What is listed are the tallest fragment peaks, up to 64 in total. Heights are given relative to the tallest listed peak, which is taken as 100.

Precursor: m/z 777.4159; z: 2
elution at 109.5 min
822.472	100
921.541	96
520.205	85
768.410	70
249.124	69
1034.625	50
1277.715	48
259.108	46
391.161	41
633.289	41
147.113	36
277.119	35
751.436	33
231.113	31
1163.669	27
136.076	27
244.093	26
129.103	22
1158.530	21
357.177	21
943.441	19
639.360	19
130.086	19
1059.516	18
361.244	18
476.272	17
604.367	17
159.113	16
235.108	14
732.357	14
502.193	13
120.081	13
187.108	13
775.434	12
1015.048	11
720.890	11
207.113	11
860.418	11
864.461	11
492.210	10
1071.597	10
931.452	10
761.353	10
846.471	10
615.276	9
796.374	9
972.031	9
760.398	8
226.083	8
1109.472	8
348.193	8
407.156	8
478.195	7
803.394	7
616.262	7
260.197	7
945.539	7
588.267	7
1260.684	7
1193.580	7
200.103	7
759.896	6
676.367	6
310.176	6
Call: (ac)-AYNELVAFKDTIK [0.80]
Explained peaks:
* 822.472 = y7
* 921.541 = y8
* 520.205 = b4
* 768.410 = parent-H2O²⁺
* 249.124 = a2
* 1034.625 = y9
* 1277.715 = y11
* 259.108 = b2-H2O
* 391.161 = b3
* 633.289 = b5
* 147.113 = y1
* 277.119 = b2
* 751.436 = y6
* 1163.669 = y10
* 136.076 = imm Y
* 244.093 = internal NE
* 129.103 = y1-H2O
* 357.177 = internal NEL
* 639.360 = y11²⁺
* 130.086 = y1-NH3
* 361.244 = y3
* 476.272 = y4
* 604.367 = y5
* 732.357 = b6
* 502.193 = b4-H2O
* 120.081 = imm F
* 720.890 = y12²⁺
* 492.210 = a4
* 615.276 = b5-H2O
* 226.083 = internal NE-H2O
* 407.156 = internal YNE
* 803.394 = b7
* 616.262 = b5-NH3
* 260.197 = y2
* 1260.684 = y11-NH3
* 1193.580 = b10

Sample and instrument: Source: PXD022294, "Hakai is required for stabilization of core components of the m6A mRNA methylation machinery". The sample under study is from Drosophila melanogaster. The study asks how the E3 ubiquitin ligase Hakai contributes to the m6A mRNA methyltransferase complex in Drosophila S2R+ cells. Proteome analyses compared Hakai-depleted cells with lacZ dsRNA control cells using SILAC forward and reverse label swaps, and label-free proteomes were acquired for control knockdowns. Recorded for this sample: strain: S2R+; material: cells; silac mix: Hakai knockdown (heavy) vs lacZ control knockdown (light), forward. Proteins were cut into peptides with trypsin. Fragment spectra were generated by HCD and measured on Q Exactive Plus.